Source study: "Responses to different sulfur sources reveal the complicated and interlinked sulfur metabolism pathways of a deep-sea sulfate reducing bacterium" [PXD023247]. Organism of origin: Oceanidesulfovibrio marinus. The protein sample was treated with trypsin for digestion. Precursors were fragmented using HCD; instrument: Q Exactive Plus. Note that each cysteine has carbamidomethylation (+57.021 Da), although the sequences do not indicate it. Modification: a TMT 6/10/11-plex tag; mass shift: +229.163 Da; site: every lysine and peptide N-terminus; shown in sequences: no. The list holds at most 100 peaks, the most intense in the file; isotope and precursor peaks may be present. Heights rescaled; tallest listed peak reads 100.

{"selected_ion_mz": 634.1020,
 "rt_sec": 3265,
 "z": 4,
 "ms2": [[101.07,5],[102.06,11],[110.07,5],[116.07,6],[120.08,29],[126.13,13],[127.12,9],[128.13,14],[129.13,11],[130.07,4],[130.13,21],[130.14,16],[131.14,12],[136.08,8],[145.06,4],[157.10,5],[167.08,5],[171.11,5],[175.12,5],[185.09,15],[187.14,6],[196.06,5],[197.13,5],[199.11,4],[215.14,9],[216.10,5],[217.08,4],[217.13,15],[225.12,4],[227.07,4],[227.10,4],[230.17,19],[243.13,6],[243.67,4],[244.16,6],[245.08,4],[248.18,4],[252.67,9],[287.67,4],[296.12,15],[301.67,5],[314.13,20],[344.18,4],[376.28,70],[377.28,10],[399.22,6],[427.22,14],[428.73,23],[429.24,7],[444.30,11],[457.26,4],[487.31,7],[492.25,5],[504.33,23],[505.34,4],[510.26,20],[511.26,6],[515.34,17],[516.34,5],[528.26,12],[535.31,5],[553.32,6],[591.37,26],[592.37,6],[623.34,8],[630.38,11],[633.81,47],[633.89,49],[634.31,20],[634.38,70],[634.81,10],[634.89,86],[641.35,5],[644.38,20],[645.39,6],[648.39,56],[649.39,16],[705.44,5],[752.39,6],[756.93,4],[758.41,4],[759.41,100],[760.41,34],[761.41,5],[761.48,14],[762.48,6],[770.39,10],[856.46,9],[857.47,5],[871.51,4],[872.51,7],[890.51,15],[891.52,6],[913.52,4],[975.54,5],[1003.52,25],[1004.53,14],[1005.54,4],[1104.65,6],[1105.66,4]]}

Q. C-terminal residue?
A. The residue is lysine (K).

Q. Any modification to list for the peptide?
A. The answer is no.

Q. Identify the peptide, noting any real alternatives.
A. TLAEDPFPSELTIELGSQK (very high)

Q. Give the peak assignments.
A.
imm. Q: 101.07
imm. E: 102.06
imm. F: 120.08
tag reporter: 126.13
tag reporter: 127.12
tag reporter: 128.13
tag reporter: 129.13
tag reporter: 130.13
tag reporter: 130.14
tag reporter: 131.14
internal-GS: 145.06
internal-PS-28: 157.10
internal-PS-18: 167.08
internal-LG: 171.11
internal-PS: 185.09
internal-LT-28: 187.14
internal-LT-18: 197.13
internal-LT: 215.14
internal-SQ: 216.10
internal-SE: 217.08
internal-EL-18: 225.12
internal-ED-18: 227.07
tag ion: 230.17
internal-EL: 243.13
y2-17^2+: 244.16
internal-ED: 245.08
y2^2+: 252.67
y3-17^2+: 287.67
internal-PSE-18: 296.12
internal-PSE: 314.13
internal-ELT: 344.18
y1: 376.28
y1 iso1: 377.28
internal-PSEL: 427.22
b2: 444.30
internal-ELTI: 457.26
y2-17: 487.31
y2: 504.33
y2 iso1: 505.34
b3: 515.34
b3 iso1: 516.34
internal-PSELT: 528.26
y3: 591.37
y3 iso1: 592.37
y4-18: 630.38
internal-PSELTI: 641.35
b4: 644.38
b4 iso1: 645.39
y4: 648.39
y4 iso1: 649.39
y12-18^2+: 756.93
b5: 759.41
b5 iso1: 760.41
b5 iso2: 761.41
y5: 761.48
y5 iso1: 762.48
b6: 856.46
b6 iso1: 857.47
y6: 890.51
y6 iso1: 891.52
b7: 1003.52
b7 iso1: 1004.53
b7 iso2: 1005.54
y8: 1104.65
y8 iso1: 1105.66

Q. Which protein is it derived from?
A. IMP cyclohydrolase (DQK91_04830, A0A6P1ZNU9), residues 10 to 28.

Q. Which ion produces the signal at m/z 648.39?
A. m/z 648.39: y4, the last 4 residues (GSQK), charge 1+.

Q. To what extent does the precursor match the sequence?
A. The error is +2.4 ppm relative to the theoretical m/z of 634.1005.

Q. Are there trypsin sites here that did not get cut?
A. None present.